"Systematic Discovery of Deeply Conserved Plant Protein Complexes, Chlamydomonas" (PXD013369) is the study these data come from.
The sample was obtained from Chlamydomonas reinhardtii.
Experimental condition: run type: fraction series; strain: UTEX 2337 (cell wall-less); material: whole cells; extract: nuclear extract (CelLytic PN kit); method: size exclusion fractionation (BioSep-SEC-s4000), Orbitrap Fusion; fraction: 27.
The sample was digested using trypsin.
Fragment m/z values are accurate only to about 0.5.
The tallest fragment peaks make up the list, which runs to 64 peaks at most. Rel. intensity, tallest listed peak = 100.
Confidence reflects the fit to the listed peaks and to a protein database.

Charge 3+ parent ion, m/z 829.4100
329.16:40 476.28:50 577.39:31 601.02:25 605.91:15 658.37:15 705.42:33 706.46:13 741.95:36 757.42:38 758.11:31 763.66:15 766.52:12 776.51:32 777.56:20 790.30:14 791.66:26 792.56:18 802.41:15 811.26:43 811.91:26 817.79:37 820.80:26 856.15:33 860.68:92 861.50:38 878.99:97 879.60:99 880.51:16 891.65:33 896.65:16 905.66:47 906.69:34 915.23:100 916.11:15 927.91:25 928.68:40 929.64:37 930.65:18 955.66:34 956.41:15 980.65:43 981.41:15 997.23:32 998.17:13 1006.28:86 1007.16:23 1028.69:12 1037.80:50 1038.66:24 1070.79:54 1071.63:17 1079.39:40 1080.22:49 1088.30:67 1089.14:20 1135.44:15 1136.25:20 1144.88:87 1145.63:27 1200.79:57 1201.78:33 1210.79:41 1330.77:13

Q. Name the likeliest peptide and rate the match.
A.
  VVLTNMPADHFQEVEAQTFPGR: 99%

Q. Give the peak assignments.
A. 329.16 (y3), 476.28 (y4), 577.39 (y5), 658.37 (b6), 705.42 (y6), 706.46 (y6 M+1), 741.95 (b13++), 763.66 (y20+++), 776.51 (y7), 777.56 (y7 M+1), 791.66 (b14++), 856.15 (b15++), 891.65 (b16++), 905.66 (y8), 906.69 (y8 M+1), 915.23 (y16++), 955.66 (b17++), 980.65 (y17++), 1006.28 (b18++), 1028.69 (y18-H2O++), 1037.80 (y18++), 1079.39 (b19++), 1088.30 (y19++), 1144.88 (y20++)

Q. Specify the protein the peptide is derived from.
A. glutamine--tRNA ligase (CHLRE_14g614900v5, A0A2K3CXL9), residues 599 to 620.

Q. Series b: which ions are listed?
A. b6, b13, b14, b15, b16, b17, b18 and b19.

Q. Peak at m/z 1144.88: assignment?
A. m/z 1144.88: y20++, the last 20 residues (LTNMPADHFQEVEAQTFPGR), charge 2+.

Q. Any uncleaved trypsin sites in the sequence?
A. No, none.